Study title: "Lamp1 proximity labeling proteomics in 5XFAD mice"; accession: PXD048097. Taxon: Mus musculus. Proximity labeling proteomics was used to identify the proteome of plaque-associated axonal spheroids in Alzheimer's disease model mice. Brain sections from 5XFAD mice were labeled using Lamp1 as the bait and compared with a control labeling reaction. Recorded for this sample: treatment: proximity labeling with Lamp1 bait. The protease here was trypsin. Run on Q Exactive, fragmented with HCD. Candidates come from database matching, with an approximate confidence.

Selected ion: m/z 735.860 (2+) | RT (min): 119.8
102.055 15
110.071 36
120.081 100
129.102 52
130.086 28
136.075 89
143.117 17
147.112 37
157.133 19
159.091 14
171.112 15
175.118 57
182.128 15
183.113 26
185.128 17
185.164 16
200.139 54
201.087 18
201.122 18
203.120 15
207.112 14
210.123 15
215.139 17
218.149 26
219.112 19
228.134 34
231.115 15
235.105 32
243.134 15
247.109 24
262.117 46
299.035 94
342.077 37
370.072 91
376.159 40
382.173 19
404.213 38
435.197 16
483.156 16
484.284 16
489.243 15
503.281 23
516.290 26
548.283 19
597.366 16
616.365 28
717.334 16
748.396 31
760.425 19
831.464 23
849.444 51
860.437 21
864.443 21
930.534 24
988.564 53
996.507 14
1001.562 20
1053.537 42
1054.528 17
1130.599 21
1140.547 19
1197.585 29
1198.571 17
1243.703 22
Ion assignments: 147.112 y1 +K, 218.149 y2 +A, 404.213 y4 +GE, 503.281 y5 +V, 616.365 y6 +L, 988.564 y10, 299.035 b2 +C(triox)M(ox), 370.072 b3 +A, 483.156 b4 +L, 129.102 y1-H2O, 130.086 y1-NH3, 200.139 y2-H2O, 201.122 y2-NH3, 342.077 a3, 102.055 imm E
Rank 1: C(triox)M(ox)ALSTAILVGEAK (90%)
Mods: trioxidation on C1 and oxidation on M2
Calculated mass: 1469.7106 Da
Explained intensity: 33%
Bond coverage: 8 of 13
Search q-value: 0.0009
Residues whose order the peaks leave open: C1-M2, S5-I8, G11-E12